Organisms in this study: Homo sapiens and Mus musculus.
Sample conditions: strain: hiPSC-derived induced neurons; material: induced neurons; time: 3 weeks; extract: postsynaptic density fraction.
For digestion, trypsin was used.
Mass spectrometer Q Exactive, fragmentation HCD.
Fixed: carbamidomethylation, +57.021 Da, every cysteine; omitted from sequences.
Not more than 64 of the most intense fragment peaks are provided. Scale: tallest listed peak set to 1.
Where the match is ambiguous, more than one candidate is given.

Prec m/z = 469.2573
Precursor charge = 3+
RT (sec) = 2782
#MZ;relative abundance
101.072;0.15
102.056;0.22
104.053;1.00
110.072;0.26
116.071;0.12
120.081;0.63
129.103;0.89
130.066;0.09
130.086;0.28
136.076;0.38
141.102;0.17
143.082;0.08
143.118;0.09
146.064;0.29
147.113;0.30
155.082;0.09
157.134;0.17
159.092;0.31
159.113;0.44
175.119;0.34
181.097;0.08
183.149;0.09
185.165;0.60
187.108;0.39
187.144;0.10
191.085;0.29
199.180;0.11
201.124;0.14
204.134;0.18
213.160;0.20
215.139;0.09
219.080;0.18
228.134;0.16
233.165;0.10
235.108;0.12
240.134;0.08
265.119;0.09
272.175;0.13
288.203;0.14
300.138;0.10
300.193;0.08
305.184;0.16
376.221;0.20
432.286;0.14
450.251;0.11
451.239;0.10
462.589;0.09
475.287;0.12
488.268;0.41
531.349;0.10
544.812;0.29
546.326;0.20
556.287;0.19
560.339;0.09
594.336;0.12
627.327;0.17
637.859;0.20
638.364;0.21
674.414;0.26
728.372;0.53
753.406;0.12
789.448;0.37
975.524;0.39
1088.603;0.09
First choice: MSVIWDKAVATGK
Confidence: 99%
PTMs: none
Precursor mass error: +4.7 ppm
Bonds covered: 12 of 12
Peak identities: 104.053 immonium M; 129.103 y1-H2O; 130.086 y1-NH3; 147.113 y1; 159.092 immonium W; 185.165 internal VI-CO; 187.108 y2-NH3; 191.085 a2; 204.134 y2; 213.160 internal VI; 219.080 b2; 300.138 b3-H2O; 300.193 internal SVI; 305.184 y3; 376.221 y4; 475.287 y5; 488.268 y9++; 544.812 y10++; 546.326 y6; 594.336 y11++; 637.859 y12++; 638.364 y12++ isotope; 674.414 y7; 789.448 y8; 975.524 y9; 1088.603 y10